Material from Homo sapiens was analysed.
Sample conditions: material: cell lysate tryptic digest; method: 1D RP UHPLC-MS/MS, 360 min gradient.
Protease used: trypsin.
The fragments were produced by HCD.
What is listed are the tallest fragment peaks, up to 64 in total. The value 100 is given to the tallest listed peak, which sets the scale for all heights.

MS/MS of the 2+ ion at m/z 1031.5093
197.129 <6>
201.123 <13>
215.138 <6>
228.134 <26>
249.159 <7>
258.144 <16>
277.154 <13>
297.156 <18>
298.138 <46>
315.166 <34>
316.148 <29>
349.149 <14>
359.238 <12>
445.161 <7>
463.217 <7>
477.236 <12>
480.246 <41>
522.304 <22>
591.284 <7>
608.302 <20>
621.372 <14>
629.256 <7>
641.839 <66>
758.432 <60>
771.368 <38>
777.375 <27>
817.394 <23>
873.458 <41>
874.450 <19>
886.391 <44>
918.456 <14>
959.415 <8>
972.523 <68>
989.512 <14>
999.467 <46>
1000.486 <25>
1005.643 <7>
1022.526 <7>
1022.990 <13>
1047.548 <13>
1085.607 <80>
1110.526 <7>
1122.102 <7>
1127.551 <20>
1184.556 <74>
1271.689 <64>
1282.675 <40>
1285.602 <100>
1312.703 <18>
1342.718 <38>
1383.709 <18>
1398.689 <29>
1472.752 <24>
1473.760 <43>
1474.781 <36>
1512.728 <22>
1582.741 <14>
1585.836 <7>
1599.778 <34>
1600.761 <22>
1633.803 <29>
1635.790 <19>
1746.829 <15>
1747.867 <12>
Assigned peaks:
m/z 359.238: y3 +AIR
m/z 522.304: y4 +Y
m/z 621.372: y5 +V
m/z 758.432: y6 +H
m/z 873.458: y7 +D
m/z 972.523: y8 +V
m/z 1085.607: y9 +L
m/z 1271.689: y10 +W
m/z 1342.718: y11 +A
m/z 1473.760: y12 +M
m/z 1633.803: y13 +C(+57.02)
m/z 817.394: y13++
m/z 228.134: b2 +LN
m/z 315.166: b3 +S
m/z 297.156: b3-H2O
m/z 298.138: b3-NH3
m/z 959.415: b8-NH3
m/z 1285.602: b11-H2O
m/z 1022.526: precursor-NH3++
m/z 201.123: int. SL
Peptide candidates:
1. LNSLC(+57.02)MAWLVDHVYAIR with an M+1 precursor 85%
2. LN(+0.98)SLC(+57.02)MAWLVDHVYAIR 5%
Deamidation and a 13C precursor both add about 1 Da.
Calculated mass: 2060.0336 Da; Backbone bonds with an ion: 13 of 16; Precursor neutral mass: 2061.004 Da (M+1 peak); Order not shown by the fragments: L1-N2, A15-R17